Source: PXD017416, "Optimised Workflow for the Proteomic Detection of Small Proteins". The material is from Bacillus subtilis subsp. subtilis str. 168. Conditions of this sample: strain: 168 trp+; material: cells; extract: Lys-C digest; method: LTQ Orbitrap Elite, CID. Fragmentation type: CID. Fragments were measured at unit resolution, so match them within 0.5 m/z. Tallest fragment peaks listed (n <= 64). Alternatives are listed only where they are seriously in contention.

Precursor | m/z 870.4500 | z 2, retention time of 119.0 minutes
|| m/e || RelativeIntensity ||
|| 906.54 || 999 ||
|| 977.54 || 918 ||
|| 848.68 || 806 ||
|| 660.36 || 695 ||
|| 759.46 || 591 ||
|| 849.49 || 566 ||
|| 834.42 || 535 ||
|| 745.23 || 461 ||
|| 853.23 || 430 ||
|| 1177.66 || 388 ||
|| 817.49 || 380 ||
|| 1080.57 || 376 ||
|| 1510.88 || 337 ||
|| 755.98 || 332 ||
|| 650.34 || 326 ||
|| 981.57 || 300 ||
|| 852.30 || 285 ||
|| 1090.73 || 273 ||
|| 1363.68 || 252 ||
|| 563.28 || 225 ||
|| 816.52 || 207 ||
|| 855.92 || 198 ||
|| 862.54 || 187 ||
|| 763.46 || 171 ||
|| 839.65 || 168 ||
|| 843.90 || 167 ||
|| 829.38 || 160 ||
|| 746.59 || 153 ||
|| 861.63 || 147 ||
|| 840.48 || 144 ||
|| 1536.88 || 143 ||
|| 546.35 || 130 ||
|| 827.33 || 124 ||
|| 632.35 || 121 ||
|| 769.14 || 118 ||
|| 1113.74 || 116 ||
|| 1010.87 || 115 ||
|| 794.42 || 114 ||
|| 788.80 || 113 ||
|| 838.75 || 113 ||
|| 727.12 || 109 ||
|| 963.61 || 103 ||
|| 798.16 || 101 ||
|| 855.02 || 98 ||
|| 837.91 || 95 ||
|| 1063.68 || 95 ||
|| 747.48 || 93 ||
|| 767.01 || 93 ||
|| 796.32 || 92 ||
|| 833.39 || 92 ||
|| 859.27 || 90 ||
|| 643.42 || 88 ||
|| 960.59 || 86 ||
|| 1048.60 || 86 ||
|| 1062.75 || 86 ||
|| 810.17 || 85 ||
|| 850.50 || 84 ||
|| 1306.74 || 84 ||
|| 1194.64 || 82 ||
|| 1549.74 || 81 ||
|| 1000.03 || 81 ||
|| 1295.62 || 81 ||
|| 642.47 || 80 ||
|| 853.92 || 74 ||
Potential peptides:
#1 (cam)-TAFGESLAFVNTQLGK, medium, 70%
Observed mass: 1738.885 Da
Annotated peaks: [(546.35, "y5"), (563.28, "b5"), (632.35, "b6-H2O"), (642.47, "y6-H2O"), (643.42, "y6-NH3"), (650.34, "b6"), (660.36, "y6"), (755.98, "y14^2+"), (759.46, "y7"), (763.46, "b7"), (816.52, "b8-H2O"), (834.42, "b8"), (861.63, "parent-H2O^2+"), (906.54, "y8"), (960.59, "y9-NH3"), (977.54, "y9"), (981.57, "b9"), (1080.57, "b10"), (1090.73, "y10"), (1177.66, "y11"), (1194.64, "b11"), (1295.62, "b12"), (1306.74, "y12"), (1363.68, "y13"), (1510.88, "y14"), (1536.88, "b14")]